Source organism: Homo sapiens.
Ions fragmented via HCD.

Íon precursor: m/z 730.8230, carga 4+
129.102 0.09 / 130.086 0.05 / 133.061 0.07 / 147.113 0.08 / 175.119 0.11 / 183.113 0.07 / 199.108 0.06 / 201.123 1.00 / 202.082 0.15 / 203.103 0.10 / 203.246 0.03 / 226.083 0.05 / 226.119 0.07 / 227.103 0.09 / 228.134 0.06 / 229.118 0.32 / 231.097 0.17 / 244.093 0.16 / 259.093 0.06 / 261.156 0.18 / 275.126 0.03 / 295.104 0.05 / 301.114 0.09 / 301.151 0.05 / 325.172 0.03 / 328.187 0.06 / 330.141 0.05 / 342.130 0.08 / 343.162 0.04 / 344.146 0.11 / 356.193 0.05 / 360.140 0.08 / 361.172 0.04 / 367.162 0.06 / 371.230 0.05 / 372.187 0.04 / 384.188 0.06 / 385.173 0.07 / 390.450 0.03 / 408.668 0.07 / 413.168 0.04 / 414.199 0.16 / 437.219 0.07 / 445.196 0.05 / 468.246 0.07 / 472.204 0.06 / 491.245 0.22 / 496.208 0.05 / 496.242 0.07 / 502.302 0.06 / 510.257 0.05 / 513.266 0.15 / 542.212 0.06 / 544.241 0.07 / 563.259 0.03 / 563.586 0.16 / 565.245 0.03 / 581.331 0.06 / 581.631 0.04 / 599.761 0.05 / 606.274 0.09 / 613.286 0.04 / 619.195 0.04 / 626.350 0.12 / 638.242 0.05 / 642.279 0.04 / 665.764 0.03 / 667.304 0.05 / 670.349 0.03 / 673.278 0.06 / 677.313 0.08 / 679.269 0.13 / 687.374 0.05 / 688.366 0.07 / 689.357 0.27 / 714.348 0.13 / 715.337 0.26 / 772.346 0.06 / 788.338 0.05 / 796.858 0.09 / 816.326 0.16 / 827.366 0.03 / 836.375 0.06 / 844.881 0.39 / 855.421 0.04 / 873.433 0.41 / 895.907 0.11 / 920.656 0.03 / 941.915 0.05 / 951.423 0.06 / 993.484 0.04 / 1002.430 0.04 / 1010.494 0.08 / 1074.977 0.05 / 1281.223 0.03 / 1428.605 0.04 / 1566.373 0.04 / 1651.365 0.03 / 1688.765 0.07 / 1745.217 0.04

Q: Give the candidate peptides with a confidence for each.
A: DLDQSNVTEETPEGEEHHPVADTENK
Confidence in the match: 0.99

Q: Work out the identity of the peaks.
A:
129.102  y(1)-18
130.086  y(1)-17
147.113  y(1)
199.108  int(TP)
201.123  a(2)
202.082  int(SN)
203.103  int(TE-28)
227.103  int(PE)
229.118  b(2)
231.097  int(TE)
244.093  int(DQ)
259.093  int(EE)
261.156  y(2)
275.126  int(HH)
301.151  int(SNV)
330.141  int(QSN)
342.130  int(TEE-18)
344.146  b(3)
360.140  int(TEE)
372.187  y(3)-18
385.173  int(TPEG)
413.168  int(PEGE)
437.219  y(8)^2
472.204  b(4)
491.245  y(4)
542.212  b(5)-17
563.586  y(15)^3
606.274  y(5)
613.286  int(PVADTE)
673.278  b(6)
677.313  y(6)
679.269  int(PEGEEH)
772.346  b(7)
836.375  y(15)-17^2
844.881  y(15)^2
855.421  y(8)-18
873.433  y(8)
1002.430  b(9)
1010.494  y(9)
1074.977  y(19)^2
1688.765  y(15)

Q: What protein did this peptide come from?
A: SERPINE1 mRNA-binding protein 1 (SERBP1, Q8NC51), residues 248 to 273.